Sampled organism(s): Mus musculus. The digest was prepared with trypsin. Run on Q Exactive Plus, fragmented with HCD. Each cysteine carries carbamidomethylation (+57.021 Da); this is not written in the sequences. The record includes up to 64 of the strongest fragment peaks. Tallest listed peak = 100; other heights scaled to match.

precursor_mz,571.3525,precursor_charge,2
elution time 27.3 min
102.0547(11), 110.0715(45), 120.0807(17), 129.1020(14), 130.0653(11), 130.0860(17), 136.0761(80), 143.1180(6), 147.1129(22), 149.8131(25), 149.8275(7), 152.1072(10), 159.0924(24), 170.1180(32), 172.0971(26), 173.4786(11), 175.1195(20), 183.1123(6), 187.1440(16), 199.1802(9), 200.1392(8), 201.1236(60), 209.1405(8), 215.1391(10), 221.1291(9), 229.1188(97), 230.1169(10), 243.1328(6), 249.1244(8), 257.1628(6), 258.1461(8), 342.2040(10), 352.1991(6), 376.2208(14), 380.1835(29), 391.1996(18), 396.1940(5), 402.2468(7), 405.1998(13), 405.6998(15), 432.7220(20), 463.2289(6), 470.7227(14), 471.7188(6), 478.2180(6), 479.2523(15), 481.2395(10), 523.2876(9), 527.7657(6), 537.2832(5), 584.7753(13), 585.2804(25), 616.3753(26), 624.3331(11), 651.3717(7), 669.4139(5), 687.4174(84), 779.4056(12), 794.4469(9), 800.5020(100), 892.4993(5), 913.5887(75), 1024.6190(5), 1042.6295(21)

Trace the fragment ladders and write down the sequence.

The neutral mass is 1140.690 Da for the 2+ precursor at m/z 571.3525.

Starting from water plus a proton (19.018), the y series reads from the C-terminus:
y1 175.1195: +156.1017 = R
y3 402.2468: +227.1273 = tentatively A + R, or L/I + N, or Q + V, order unknown
y(n) 616.3753: +214.1285 = tentatively L/I + T, order unknown
y(n) 687.4174: +71.0421 = A
y(n) 800.5020: +113.0846 = L/I
y(n) 913.5887: +113.0867 = L/I
y(n) 1042.6295: +129.0408 = E
MH+ - last y ion: 99.07 = V

b ladder as read from the N-terminus, with a proton (1.007) as the base:
b2 229.1188: +228.1115 = tentatively D + L/I, or E + V, or M + P, order unknown
b3 342.2040: +113.0852 = L/I

So far the sequence reads VELLA[214.1285][227.1273]R, with masses in place of the unread parts. Leu and Ile weigh the same, so both are written L.

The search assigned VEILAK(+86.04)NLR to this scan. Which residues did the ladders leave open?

214.1285 Da is K(+86.04), whose residues add up to 214.132.
227.1273 Da is NL, whose residues add up to 227.127.
Calculated mass 1140.687 Da; observed 1140.690 Da.

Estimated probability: 90%
Marked peaks: 102.0547 = imm E, 175.1195 = y(1), 201.1236 = a(2), 215.1391 = internal EI-CO, 229.1188 = b(2), 243.1328 = internal EI, 342.2040 = b(3), 402.2468 = y(3), 616.3753 = y(4), 687.4174 = y(5), 800.5020 = y(6), 913.5887 = y(7), 1024.6190 = y(8)-H2O, 1042.6295 = y(8)